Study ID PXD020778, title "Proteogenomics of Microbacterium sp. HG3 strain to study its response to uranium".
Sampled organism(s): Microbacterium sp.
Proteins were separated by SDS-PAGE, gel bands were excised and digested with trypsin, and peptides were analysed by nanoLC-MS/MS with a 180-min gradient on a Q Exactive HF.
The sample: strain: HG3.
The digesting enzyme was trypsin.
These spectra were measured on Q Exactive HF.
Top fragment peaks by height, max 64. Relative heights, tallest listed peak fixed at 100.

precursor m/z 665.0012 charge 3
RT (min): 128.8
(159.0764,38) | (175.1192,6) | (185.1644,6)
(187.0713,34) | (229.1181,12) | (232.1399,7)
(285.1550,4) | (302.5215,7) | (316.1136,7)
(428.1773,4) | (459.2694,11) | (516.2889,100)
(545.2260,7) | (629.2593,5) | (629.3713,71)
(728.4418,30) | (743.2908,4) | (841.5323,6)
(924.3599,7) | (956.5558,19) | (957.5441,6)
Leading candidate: DAETGASEYIDLVLGNIGR
Match confidence: tentative, 50%
Other possibilities: DAETGASEYLDLVLGNIGR - tentative, 50%
Annotated peaks (top candidate): a2 at 159.0764, y1 at 175.1192, b2 at 187.0713, internal-ID at 229.1181, y2 at 232.1399, internal-LGN at 285.1550, b3 at 316.1136, y4 at 459.2694, y5 at 516.2889, b6 at 545.2260, y6 at 629.3713, y7 at 728.4418, b8-H2O at 743.2908, y8 at 841.5323, b9 at 924.3599, y9 at 956.5558